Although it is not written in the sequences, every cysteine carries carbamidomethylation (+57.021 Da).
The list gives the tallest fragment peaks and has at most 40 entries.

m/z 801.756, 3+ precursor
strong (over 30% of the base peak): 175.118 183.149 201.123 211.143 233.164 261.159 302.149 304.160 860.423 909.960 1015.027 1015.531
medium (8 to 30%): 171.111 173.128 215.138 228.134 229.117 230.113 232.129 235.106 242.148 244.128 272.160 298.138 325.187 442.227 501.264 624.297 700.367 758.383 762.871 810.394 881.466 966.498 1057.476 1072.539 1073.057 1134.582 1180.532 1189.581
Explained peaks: 1015.531 y17^2 13C, 233.164 a2, 304.160 y2, 1015.027 y17^2, 860.423 y14^2, 175.118 y1, 909.960 y15^2, 261.159 b2, 325.187 int LNP, 758.383 y12^2, 1057.476 y8-17, 966.498 y16^2
ID: FLNPIVGFLQSLPELCRDER (prob. 0.90)
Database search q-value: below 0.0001 | Organism: Phaeodactylum tricornutum | Order not shown by the fragments: F1-L2, G7-F8, L9-D18

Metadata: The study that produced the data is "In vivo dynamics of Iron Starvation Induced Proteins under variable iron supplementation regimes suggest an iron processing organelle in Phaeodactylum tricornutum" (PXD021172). Sample origin: Phaeodactylum tricornutum. Sample details: material: cells. Digest: trypsin. Instrument: Q Exactive Plus.